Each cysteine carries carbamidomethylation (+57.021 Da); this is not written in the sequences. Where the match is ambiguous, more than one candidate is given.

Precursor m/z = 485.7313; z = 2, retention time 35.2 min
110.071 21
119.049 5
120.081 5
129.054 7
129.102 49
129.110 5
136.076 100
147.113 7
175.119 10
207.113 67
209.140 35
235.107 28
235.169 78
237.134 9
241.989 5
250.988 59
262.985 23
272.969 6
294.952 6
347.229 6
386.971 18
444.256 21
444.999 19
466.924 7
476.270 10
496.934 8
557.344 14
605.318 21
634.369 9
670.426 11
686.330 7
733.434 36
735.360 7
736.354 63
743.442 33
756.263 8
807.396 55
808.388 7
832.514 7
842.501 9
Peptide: YAMEQ[Deamidated]SIK (prob. 99%)
Theoretical neutral mass: 969.4477 Da
Intensity explained: 45%
Bonds covered: 6 of 7
From protein: Poly(U)-binding-splicing factor PUF60 (PUF60, Q9UHX1)
Species: Homo sapiens
Residues the ladder does not order: S6-I7
Fragment assignments: 147.113 (y1), 347.229 (y3), 476.270 (y4), 605.318 (y5), 736.354 (y6), 807.396 (y7), 235.107 (b2), 129.102 (y1-H2O), 207.113 (a2), 136.076 (immonium Y)

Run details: Sample organism: Homo sapiens. The enzyme used for digestion was trypsin. Spectra were acquired by HCD fragmentation.